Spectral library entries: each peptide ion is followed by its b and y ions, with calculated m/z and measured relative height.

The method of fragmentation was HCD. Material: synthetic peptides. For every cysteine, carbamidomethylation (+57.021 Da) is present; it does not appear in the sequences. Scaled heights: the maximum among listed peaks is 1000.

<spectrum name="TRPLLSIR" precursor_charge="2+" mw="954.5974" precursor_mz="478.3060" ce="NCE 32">
<msms>
  <p mz="175.119" intensity="333" ion="y1"/>
  <p mz="258.156" intensity="261" ion="b2"/>
  <p mz="288.203" intensity="18" ion="y2"/>
  <p mz="334.708" intensity="20" ion="b6^2"/>
  <p mz="349.732" intensity="178" ion="y6^2"/>
  <p mz="375.235" intensity="54" ion="y3"/>
  <p mz="427.782" intensity="55" ion="y7^2"/>
  <p mz="468.293" intensity="30" ion="b4"/>
  <p mz="488.319" intensity="94" ion="y4"/>
  <p mz="581.377" intensity="86" ion="b5"/>
  <p mz="601.403" intensity="49" ion="y5"/>
  <p mz="668.409" intensity="175" ion="b6"/>
  <p mz="698.456" intensity="1000" ion="y6"/>
  <p mz="781.493" intensity="96" ion="b7"/>
</msms>
</spectrum>

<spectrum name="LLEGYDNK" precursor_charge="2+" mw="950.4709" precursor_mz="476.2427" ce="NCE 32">
<msms>
  <p mz="147.113" intensity="177" ion="y1"/>
  <p mz="227.175" intensity="438" ion="b2"/>
  <p mz="261.156" intensity="422" ion="y2"/>
  <p mz="376.183" intensity="209" ion="y3"/>
  <p mz="539.246" intensity="118" ion="y4"/>
  <p mz="596.267" intensity="455" ion="y5"/>
  <p mz="725.310" intensity="1000" ion="y6"/>
  <p mz="838.394" intensity="340" ion="y7"/>
</msms>
</spectrum>

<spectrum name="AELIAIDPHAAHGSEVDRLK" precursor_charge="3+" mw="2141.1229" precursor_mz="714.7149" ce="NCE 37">
<msms>
  <p mz="147.113" intensity="246" ion="y1"/>
  <p mz="201.087" intensity="872" ion="b2"/>
  <p mz="314.171" intensity="505" ion="b3"/>
  <p mz="416.298" intensity="194" ion="y3"/>
  <p mz="591.815" intensity="144" ion="y11^2"/>
  <p mz="660.344" intensity="173" ion="y12^2"/>
  <p mz="708.871" intensity="1000" ion="y13^2"/>
  <p mz="846.468" intensity="102" ion="y7"/>
  <p mz="858.445" intensity="158" ion="y16^2"/>
  <p mz="903.489" intensity="393" ion="y8"/>
  <p mz="914.987" intensity="73" ion="y17^2"/>
  <p mz="1040.548" intensity="398" ion="y9"/>
  <p mz="1111.585" intensity="340" ion="y10"/>
  <p mz="1182.623" intensity="399" ion="y11"/>
  <p mz="1319.682" intensity="82" ion="y12"/>
  <p mz="1416.734" intensity="97" ion="y13"/>
</msms>
</spectrum>

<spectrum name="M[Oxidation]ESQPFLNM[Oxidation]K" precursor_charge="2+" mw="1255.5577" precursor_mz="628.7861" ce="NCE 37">
<msms>
  <p mz="147.113" intensity="126" ion="y1"/>
  <p mz="277.085" intensity="974" ion="b2"/>
  <p mz="294.148" intensity="322" ion="y2"/>
  <p mz="364.117" intensity="322" ion="b3"/>
  <p mz="383.202" intensity="103" ion="y6^2"/>
  <p mz="408.191" intensity="427" ion="y3"/>
  <p mz="492.176" intensity="77" ion="b4"/>
  <p mz="521.275" intensity="304" ion="y4"/>
  <p mz="668.344" intensity="118" ion="y5"/>
  <p mz="765.396" intensity="1000" ion="y6"/>
  <p mz="980.487" intensity="38" ion="y8"/>
</msms>
</spectrum>

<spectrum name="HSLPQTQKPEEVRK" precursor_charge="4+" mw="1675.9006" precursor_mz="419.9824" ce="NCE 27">
<msms>
  <p mz="147.113" intensity="32" ion="y1"/>
  <p mz="201.645" intensity="97" ion="y3^2"/>
  <p mz="218.121" intensity="71" ion="b4^2"/>
  <p mz="225.098" intensity="374" ion="b2"/>
  <p mz="266.166" intensity="40" ion="y4^2"/>
  <p mz="282.150" intensity="57" ion="b5^2"/>
  <p mz="303.214" intensity="30" ion="y2"/>
  <p mz="332.674" intensity="14" ion="b6^2"/>
  <p mz="338.182" intensity="1000" ion="b3"/>
  <p mz="372.212" intensity="71" ion="y9^3"/>
  <p mz="379.214" intensity="177" ion="y6^2"/>
  <p mz="402.282" intensity="121" ion="y3"/>
  <p mz="435.235" intensity="98" ion="b4"/>
  <p mz="443.261" intensity="271" ion="y7^2"/>
  <p mz="447.249" intensity="119" ion="y11^3"/>
  <p mz="507.291" intensity="126" ion="y8^2"/>
  <p mz="510.939" intensity="40" ion="b13^3"/>
  <p mz="531.325" intensity="89" ion="y4"/>
  <p mz="557.814" intensity="817" ion="y9^2"/>
  <p mz="563.294" intensity="137" ion="b5"/>
  <p mz="573.799" intensity="26" ion="b10^2"/>
  <p mz="621.844" intensity="86" ion="y10^2"/>
  <p mz="638.320" intensity="7" ion="b11^2"/>
  <p mz="660.367" intensity="43" ion="y5"/>
  <p mz="664.341" intensity="7" ion="b6"/>
  <p mz="670.370" intensity="48" ion="y11^2"/>
  <p mz="757.420" intensity="683" ion="y6"/>
  <p mz="792.400" intensity="13" ion="b7"/>
  <p mz="885.515" intensity="78" ion="y7"/>
</msms>
</spectrum>

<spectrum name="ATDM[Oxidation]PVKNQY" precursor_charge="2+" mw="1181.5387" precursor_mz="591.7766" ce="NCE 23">
<msms>
  <p mz="173.092" intensity="121" ion="b2"/>
  <p mz="182.081" intensity="211" ion="y1"/>
  <p mz="288.119" intensity="144" ion="b3"/>
  <p mz="310.140" intensity="89" ion="y2"/>
  <p mz="424.183" intensity="112" ion="y3"/>
  <p mz="435.154" intensity="531" ion="b4"/>
  <p mz="437.210" intensity="81" ion="b8^2"/>
  <p mz="448.221" intensity="141" ion="y7^2"/>
  <p mz="501.240" intensity="812" ion="b9^2"/>
  <p mz="505.734" intensity="344" ion="y8^2"/>
  <p mz="532.207" intensity="24" ion="b5"/>
  <p mz="552.278" intensity="442" ion="y4"/>
  <p mz="556.258" intensity="92" ion="y9^2"/>
  <p mz="631.276" intensity="312" ion="b6"/>
  <p mz="651.346" intensity="57" ion="y5"/>
  <p mz="748.399" intensity="1000" ion="y6"/>
  <p mz="759.371" intensity="101" ion="b7"/>
  <p mz="873.413" intensity="169" ion="b8"/>
  <p mz="895.434" intensity="110" ion="y7"/>
  <p mz="1001.472" intensity="248" ion="b9"/>
  <p mz="1010.461" intensity="135" ion="y8"/>
</msms>
</spectrum>

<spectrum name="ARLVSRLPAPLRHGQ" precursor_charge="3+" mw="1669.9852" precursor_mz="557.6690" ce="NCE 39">
<msms>
  <p mz="147.076" intensity="1000" ion="y1"/>
  <p mz="341.157" intensity="62" ion="y3"/>
  <p mz="342.219" intensity="239" ion="b6^2"/>
  <p mz="354.201" intensity="47" ion="y6^2"/>
  <p mz="398.761" intensity="28" ion="b7^2"/>
  <p mz="440.298" intensity="36" ion="b4"/>
  <p mz="482.806" intensity="55" ion="b9^2"/>
  <p mz="497.258" intensity="30" ion="y4"/>
  <p mz="616.355" intensity="39" ion="y11^2"/>
  <p mz="665.889" intensity="49" ion="y12^2"/>
  <p mz="707.395" intensity="221" ion="y6"/>
  <p mz="722.431" intensity="152" ion="y13^2"/>
  <p mz="778.432" intensity="95" ion="y7"/>
  <p mz="875.485" intensity="224" ion="y8"/>
  <p mz="988.569" intensity="30" ion="y9"/>
</msms>
</spectrum>

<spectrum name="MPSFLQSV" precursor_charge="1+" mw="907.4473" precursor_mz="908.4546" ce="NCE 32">
<msms>
  <p mz="229.101" intensity="468" ion="b2"/>
  <p mz="316.133" intensity="687" ion="b3"/>
  <p mz="463.201" intensity="1000" ion="b4"/>
  <p mz="576.285" intensity="666" ion="b5"/>
  <p mz="704.344" intensity="361" ion="b6"/>
</msms>
</spectrum>

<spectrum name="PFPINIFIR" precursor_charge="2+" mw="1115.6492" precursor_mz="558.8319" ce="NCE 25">
<msms>
  <p mz="175.119" intensity="13" ion="y1"/>
  <p mz="245.128" intensity="358" ion="b2"/>
  <p mz="342.181" intensity="7" ion="b3"/>
  <p mz="435.271" intensity="27" ion="y3"/>
  <p mz="436.771" intensity="591" ion="y7^2"/>
  <p mz="455.265" intensity="6" ion="b4"/>
  <p mz="510.305" intensity="99" ion="y8^2"/>
  <p mz="548.355" intensity="12" ion="y4"/>
  <p mz="662.398" intensity="84" ion="y5"/>
  <p mz="682.392" intensity="7" ion="b6"/>
  <p mz="775.482" intensity="36" ion="y6"/>
  <p mz="872.535" intensity="1000" ion="y7"/>
  <p mz="1019.604" intensity="30" ion="y8"/>
</msms>
</spectrum>